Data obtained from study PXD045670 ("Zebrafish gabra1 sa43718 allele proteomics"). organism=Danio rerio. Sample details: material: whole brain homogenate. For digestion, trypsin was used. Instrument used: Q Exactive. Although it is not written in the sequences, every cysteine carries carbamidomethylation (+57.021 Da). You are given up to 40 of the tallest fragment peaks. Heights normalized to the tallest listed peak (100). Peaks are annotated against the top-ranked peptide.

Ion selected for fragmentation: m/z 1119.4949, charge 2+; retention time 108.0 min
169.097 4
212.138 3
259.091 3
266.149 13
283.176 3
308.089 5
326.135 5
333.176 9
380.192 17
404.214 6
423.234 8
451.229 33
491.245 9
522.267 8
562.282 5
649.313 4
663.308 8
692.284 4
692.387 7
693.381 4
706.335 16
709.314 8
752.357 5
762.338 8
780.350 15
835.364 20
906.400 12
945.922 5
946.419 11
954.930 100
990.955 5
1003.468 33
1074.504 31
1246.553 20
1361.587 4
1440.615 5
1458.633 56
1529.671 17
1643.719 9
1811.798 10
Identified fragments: {"954.930": "y(21)++", "1458.633": "y(16)", "451.229": "int. PPANA", "1003.468": "y(11)", "1074.504": "y(12)", "1246.553": "y(14)", "380.192": "int. PPAN", "1529.671": "y(17)", "706.335": "y(8)", "780.350": "b(8)", "266.149": "int. APP", "946.419": "y(21)-NH3++", "1811.798": "y(20)", "491.245": "y(5)", "333.176": "y(3)", "1643.719": "y(18)", "709.314": "b(7)", "762.338": "b(8)-H2O", "404.214": "y(4)", "562.282": "y(6)", "945.922": "y(21)-H2O++", "1440.615": "y(16)-H2O", "752.357": "a(8)", "649.313": "y(7)", "1361.587": "y(15)", "169.097": "int. AP", "692.284": "b(7)-NH3", "259.091": "b(2)"}
Ranked matches:
* EEAPPANAPDGDAPAEGSASAGEK, probability 0.99
Modified residues: none
Mass error: +1.4 ppm
Bonds covered: 16 of 23
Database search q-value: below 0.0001
From protein: Heterochromatin protein 1-binding protein 3 (hp1bp3, A0A8M1NV21)
Position in protein: 13-36
Neutral mass: 2236.975 Da
Order taken from the database: P5-A6, G11-D12, P14-E16, G22-K24